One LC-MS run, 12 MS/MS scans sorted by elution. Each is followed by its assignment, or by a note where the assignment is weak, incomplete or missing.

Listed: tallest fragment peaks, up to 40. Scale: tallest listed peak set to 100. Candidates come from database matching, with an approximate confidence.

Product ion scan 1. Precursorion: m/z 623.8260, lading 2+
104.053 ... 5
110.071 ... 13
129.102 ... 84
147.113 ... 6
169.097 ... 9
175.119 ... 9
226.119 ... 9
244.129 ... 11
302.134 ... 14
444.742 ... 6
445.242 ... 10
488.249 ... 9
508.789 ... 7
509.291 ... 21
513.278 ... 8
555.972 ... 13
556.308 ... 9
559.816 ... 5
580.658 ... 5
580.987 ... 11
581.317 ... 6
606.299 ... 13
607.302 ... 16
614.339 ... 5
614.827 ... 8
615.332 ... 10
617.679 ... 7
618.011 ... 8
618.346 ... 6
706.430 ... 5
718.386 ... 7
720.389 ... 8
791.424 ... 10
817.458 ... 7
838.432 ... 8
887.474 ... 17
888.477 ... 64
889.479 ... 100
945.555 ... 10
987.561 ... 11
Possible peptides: {"ATVHGAIEFSSK": 0.90}
Calculated monoisotopic mass: 1245.6354 Da
Bond coverage: 3 of 11
Neutral mass: 1245.637 Da
Residues whose order the peaks leave open: A1-V3, G5-S11
Identified fragments: immonium H (110.07); y1-H2O (129.10); y1 (147.11); y9 2+ (488.25); precursor-H2O 2+ (614.83); precursor-H2O 2+ M+1 (615.33); y8 (838.43)

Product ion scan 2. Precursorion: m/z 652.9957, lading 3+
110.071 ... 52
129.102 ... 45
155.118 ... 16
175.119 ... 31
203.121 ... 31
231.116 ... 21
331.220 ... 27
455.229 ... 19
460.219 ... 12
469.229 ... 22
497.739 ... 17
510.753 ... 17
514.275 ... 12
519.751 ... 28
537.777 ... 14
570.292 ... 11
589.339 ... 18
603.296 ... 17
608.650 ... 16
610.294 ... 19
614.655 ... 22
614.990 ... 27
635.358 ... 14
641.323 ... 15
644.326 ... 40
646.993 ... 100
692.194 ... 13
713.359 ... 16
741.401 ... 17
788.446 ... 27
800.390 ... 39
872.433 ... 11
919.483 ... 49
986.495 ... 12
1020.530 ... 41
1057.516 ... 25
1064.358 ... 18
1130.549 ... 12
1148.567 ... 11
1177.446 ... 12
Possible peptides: {"DGDRVAVSHTMSLRPGMK": 0.90}
Calculated monoisotopic mass: 1955.9669 Da
Bond coverage: 6 of 17
Neutral mass: 1955.965 Da
Residues whose order the peaks leave open: G2-V7, S12-K18
Identified fragments: immonium H (110.07); y1-H2O (129.10); b9-H2O 2+ (460.22); b9 2+ (469.23); b10-H2O 2+ (510.75); b10 2+ (519.75); y10-H2O 2+ (570.29); y17 3+ (614.66); y17 3+ M+1 (614.99); precursor-H2O 3+ (646.99); b7 (713.36); y7 (788.45); b8 (800.39); y8 (919.48); y9 (1020.53)

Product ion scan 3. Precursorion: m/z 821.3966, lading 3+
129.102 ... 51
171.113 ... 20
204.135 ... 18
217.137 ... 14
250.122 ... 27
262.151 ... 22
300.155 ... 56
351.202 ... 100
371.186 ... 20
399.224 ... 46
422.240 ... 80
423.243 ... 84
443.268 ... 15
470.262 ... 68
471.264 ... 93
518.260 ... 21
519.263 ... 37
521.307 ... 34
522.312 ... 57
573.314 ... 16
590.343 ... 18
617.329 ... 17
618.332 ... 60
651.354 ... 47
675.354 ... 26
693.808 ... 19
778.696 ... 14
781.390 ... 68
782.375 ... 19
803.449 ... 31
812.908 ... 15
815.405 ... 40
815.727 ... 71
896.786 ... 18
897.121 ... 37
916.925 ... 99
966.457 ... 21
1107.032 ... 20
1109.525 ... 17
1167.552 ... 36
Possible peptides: {"KGGGSEDRQPMQDAASLKQLDCK": 0.60}
Neutral mass: 2461.168 Da
Identified fragments: y1-H2O (129.10); y2 (250.12); b13 2+ (693.81); y22 3+ (778.70); precursor-H2O 3+ (815.41); precursor-NH3 3+ (815.73); b21 2+ (1107.03); y22 2+ (1167.55)

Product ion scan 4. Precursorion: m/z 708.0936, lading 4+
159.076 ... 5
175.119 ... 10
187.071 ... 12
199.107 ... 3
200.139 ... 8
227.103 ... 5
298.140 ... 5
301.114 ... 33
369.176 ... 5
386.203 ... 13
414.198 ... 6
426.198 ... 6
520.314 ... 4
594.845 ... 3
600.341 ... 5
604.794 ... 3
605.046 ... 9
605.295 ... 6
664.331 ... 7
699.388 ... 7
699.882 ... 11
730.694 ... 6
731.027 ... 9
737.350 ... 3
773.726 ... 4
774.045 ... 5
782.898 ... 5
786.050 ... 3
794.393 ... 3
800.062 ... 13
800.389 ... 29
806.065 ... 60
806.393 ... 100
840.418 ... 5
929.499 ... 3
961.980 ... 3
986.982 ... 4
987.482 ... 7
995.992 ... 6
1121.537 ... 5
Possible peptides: {"GENIPEAQPVDDSYDARRLEENRR": 0.90}
Calculated monoisotopic mass: 2828.3438 Da
Bond coverage: 9 of 23
Neutral mass: 2828.345 Da
Residues whose order the peaks leave open: G1-E2, P5-E6, A7-Q8, P9-D11, S13-D15, A16-R23
Identified fragments: a2 (159.08); y1 (175.12); b2 (187.07); int(PEA) (298.14); b3 (301.11); a4 (386.20); b4 (414.20); int(PEAQ) (426.20); y9 2+ (600.34); y16 3+ (664.33); y18 3+ (730.69); y18 3+ M+1 (731.03); y12 2+ (782.90); y20 3+ (806.07); y20 3+ M+1 (806.39); y13 2+ (840.42); y16-H2O 2+ (986.98); y16-NH3 2+ (987.48); y16 2+ (995.99)

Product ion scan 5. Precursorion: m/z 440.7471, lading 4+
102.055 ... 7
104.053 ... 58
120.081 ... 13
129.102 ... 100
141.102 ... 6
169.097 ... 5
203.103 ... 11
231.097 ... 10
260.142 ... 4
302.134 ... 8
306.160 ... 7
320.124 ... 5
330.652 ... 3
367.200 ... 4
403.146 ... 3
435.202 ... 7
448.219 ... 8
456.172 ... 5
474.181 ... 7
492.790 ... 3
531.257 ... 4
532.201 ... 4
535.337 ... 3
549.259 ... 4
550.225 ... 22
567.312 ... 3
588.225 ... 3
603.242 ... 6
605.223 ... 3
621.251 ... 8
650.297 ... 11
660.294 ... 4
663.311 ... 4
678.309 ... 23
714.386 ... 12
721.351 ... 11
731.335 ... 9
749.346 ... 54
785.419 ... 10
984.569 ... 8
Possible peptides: {"LKTKLDVEGILDEMR": 0.90}
Calculated monoisotopic mass: 1758.9550 Da
Bond coverage: 5 of 14
Neutral mass: 1758.959 Da
Residues whose order the peaks leave open: L1-G9, M14-R15
Identified fragments: immonium E (102.06); immonium M (104.05); y2 (306.16); y3 (435.20); b9 2+ (492.79); y4 (550.23); y5 (663.31); b9 (984.57)

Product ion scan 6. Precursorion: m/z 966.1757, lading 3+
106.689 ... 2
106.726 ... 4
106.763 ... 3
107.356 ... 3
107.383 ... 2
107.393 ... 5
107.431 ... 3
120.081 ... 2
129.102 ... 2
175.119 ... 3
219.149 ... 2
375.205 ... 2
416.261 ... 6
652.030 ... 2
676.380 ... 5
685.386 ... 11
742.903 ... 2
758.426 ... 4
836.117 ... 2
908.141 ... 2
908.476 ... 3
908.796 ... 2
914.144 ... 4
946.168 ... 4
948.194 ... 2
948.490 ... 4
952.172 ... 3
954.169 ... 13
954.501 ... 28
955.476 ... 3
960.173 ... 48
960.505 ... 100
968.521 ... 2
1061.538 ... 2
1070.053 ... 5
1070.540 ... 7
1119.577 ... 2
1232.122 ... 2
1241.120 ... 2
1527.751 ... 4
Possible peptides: {"IMENNLLDRLAEDGRLGIDRADLQR": 0.60}
Neutral mass: 2895.505 Da
Identified fragments: y1 (175.12); y3 (416.26); y12-H2O 2+ (676.38); y12 2+ (685.39); y13 2+ (742.90); y6 (758.43); precursor-H2O 3+ (960.17); precursor-NH3 3+ (960.51); y8-H2O (968.52); b19-NH3 2+ (1061.54); b19 2+ (1070.05); b22-H2O 2+ (1232.12); b22 2+ (1241.12); b13 (1527.75)

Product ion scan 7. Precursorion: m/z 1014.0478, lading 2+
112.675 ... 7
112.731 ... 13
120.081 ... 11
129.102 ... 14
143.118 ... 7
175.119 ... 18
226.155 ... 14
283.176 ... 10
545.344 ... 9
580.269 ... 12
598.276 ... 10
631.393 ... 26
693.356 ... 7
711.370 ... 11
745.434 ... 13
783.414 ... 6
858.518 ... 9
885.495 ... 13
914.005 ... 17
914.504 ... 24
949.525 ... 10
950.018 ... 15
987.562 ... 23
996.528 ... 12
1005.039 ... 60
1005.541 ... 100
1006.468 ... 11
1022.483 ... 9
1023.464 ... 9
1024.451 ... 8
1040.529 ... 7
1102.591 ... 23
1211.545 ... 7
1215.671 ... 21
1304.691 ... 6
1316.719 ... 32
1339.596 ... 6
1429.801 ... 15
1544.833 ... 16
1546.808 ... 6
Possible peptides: {"EAGPKDLTLDELNPVFLR": 0.99}
Calculated monoisotopic mass: 2026.0735 Da
Bond coverage: 13 of 17
Neutral mass: 2026.081 Da
Residues whose order the peaks leave open: P4-K5, P14-L17
Identified fragments: immonium F (120.08); y1 (175.12); int(PK) (226.16); int(GPK) (283.18); b6-H2O (580.27); b6 (598.28); y5 (631.39); b7-H2O (693.36); b7 (711.37); y6 (745.43); y7 (858.52); y15 2+ (885.50); y16 2+ (914.01); y16 2+ M+1 (914.50); y17 2+ (949.53); y8 (987.56); precursor-H2O 2+ (1005.04); precursor-NH3 2+ (1005.54); b10 (1040.53); y9 (1102.59); y10 (1215.67); y11 (1316.72); y12 (1429.80); y13 (1544.83)

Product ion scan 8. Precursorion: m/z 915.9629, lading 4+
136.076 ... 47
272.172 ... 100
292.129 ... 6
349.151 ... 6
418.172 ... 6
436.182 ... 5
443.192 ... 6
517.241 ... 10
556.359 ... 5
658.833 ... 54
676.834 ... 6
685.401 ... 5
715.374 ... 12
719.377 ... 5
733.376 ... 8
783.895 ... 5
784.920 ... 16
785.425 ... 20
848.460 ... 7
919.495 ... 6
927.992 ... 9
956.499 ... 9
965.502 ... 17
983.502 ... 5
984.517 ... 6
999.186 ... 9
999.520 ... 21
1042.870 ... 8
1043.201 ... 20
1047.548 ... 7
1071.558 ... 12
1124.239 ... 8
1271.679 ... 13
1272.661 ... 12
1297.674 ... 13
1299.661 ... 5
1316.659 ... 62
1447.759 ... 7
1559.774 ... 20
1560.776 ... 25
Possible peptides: {"GAYGSVMTPEQVMRELGPGTGLLPGDQAYEGRPVK": 0.90}
Calculated monoisotopic mass: 3659.8076 Da
Bond coverage: 15 of 34
Neutral mass: 3659.822 Da
Residues whose order the peaks leave open: G1-Y3, P9-L16, P18-L22, P24-D26, G31-K35
Identified fragments: immonium Y (136.08); b3 (292.13); b4 (349.15); b5-H2O (418.17); b5 (436.18); b6-H2O (517.24); y5 (556.36); y12 2+ (658.83); y6 (685.40); y13 2+ (715.37); y7 (848.46); y8 (919.50); y18 2+ (927.99); y19 2+ (956.50); y27 3+ (965.50); y28 3+ (999.19); y28 3+ M+1 (999.52); y29 3+ (1042.87); y29 3+ M+1 (1043.20); y9 (1047.55); y12 (1316.66); y27 2+ (1447.76)

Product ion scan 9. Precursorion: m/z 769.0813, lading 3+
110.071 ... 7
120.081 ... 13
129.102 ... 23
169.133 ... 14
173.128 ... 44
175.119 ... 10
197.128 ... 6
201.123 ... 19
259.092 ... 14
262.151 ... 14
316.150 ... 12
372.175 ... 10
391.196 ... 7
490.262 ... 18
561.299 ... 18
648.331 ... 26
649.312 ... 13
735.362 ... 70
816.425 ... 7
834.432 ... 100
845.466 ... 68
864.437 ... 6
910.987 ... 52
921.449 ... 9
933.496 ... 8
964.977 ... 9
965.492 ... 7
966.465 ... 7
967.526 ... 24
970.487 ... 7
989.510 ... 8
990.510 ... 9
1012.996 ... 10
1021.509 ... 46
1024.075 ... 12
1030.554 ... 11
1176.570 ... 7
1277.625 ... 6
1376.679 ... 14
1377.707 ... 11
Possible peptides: {"EELIMPEAWLYKMNLIRR": 0.90}
Calculated monoisotopic mass: 2304.2123 Da
Bond coverage: 5 of 17
Neutral mass: 2304.222 Da
Residues whose order the peaks leave open: P6-R17
Identified fragments: y1 (175.12); b2 (259.09); b3 (372.18); y13 2+ (845.47); y14 2+ (910.99); y15 2+ (967.53); y16 2+ (1024.08)
Further peaks fit a co-eluting peptide: SLDAYLRM[Oxidation]PDVVKFFENPVVSSAVESR/4 at m/z 768.65, with b2 (201.12); y2 (262.15); b3 (316.15); y3 (391.20); y4 (490.26); y5 (561.30); y6 (648.33); y7 (735.36); y8 (834.43); y9 (933.50); b8 (966.47); y10 (1030.55); b11 (1277.63); b12 (1376.68)

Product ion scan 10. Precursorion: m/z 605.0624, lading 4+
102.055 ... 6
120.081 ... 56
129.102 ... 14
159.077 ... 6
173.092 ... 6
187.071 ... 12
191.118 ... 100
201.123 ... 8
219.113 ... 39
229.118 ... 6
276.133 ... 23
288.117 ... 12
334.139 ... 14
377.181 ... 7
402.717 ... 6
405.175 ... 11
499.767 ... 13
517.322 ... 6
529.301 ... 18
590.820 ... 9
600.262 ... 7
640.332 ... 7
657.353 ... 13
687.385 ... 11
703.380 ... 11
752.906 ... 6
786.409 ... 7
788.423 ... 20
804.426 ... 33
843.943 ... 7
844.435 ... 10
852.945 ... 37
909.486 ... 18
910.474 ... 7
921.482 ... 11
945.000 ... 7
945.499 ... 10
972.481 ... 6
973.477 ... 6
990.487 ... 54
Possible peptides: {"LDDANALEAMNGVKDTLEKLEK": 0.90}
Calculated monoisotopic mass: 2416.2156 Da
Bond coverage: 7 of 21
Neutral mass: 2416.220 Da
Residues whose order the peaks leave open: L1-D2, D3-N5, N11-K22
Identified fragments: immonium E (102.06); y1-H2O (129.10); a2 (201.12); b2 (229.12); b6 (600.26); y12 2+ (687.39); y13 2+ (752.91); y14 2+ (788.42); y15-H2O 2+ (843.94); y15-NH3 2+ (844.44); y15 2+ (852.95); y16 2+ (909.49); y17 2+ (945.00); y17 2+ M+1 (945.50)

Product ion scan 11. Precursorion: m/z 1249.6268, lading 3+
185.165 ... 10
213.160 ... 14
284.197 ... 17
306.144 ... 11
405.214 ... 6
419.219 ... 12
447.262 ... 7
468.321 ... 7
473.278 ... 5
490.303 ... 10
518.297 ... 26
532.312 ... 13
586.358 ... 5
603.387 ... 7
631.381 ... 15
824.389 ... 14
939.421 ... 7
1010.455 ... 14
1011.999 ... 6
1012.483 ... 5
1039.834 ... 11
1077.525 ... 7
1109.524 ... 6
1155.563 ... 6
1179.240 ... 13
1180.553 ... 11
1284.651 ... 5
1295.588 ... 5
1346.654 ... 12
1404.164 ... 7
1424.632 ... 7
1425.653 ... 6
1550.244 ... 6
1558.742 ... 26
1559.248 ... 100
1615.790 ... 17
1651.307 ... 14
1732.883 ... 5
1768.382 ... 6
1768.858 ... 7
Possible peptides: {"LVAYALPNVDATRPEDLGKDAIEDAVADFTANESR": 0.90}
Calculated monoisotopic mass: 3745.8435 Da
Bond coverage: 12 of 34
Neutral mass: 3745.859 Da
Residues whose order the peaks leave open: L1-V2, P7-I22, F29-R35
Identified fragments: a2 (185.17); b2 (213.16); b3 (284.20); int(AYA) (306.14); int(VAYA) (405.21); b4 (447.26); a5 (490.30); b5 (518.30); a6 (603.39); b6 (631.38); y7 (824.39); y8 (939.42); y9 (1010.46); y10 (1109.52); y11 (1180.55); y12 (1295.59); y13 (1424.63); y29-NH3 2+ (1550.24); y29 2+ (1558.74)

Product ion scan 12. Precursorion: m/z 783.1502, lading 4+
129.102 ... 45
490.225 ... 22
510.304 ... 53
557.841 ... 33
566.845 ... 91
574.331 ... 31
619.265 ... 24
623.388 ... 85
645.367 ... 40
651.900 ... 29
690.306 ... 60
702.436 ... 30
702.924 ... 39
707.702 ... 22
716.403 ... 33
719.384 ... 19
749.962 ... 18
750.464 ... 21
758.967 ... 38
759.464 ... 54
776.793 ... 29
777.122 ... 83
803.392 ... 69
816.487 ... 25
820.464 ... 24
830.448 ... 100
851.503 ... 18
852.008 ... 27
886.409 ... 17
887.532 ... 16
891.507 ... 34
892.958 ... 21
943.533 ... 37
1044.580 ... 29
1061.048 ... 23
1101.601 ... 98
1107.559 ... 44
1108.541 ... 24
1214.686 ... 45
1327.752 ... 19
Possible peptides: {"NGKPELAIDFEKLEAELSNDILAEGEER": 0.60}
Neutral mass: 3128.572 Da
Identified fragments: y4 (490.23); y5 (619.27); y6 (690.31); b13-H2O 2+ (719.38); y7 (803.39); b16 2+ (892.96); b20 2+ (1107.56)

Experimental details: The sample comes from Akkermansia muciniphila ATCC BAA-835. The sample: strain: MucT (ATCC BAA-835); material: cells; medium: basal medium; treatment: vehicle control; time: 12 h. Protein cleavage by trypsin. The measurements used Orbitrap Exploris 480 as the mass spectrometer and HCD for fragmentation.